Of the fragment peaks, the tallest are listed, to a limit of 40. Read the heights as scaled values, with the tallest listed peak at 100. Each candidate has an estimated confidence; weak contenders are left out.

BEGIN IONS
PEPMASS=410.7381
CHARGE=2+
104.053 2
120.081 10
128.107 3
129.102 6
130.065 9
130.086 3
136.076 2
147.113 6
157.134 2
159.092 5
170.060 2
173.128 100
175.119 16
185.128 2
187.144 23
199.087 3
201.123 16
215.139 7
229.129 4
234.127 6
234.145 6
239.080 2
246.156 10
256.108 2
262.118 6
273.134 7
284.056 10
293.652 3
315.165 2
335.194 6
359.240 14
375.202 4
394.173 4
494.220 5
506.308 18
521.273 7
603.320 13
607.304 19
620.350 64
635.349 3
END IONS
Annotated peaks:
- 120.081: Imm-F
- 157.134: IA-CO internal
- 173.128: a2
- 175.119: y1
- 185.128: IA internal
- 201.123: b2
- 229.129: y2-NH3
- 246.156: y2
- 262.118: NF internal
- 315.165: b3
- 359.240: y3
- 375.202: LNF internal
- 506.308: y4
- 603.320: y5-NH3
- 620.350: y5
Top hit: SLNFIAR - 95%
Molecular formula: C37H61N11O10
Intensity explained: 65%
Bonds covered: 5 of 6
Residues whose order the peaks leave open: S1-L2

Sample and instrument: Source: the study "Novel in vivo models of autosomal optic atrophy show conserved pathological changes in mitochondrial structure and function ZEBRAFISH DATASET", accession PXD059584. The sample was prepared from Danio rerio. Sample conditions: material: larval heads. Digestion protease: trypsin. The measurements were made on Q Exactive. Peaks come from MaxQuant's processed lists, in which most multiply charged fragments are given as 1+.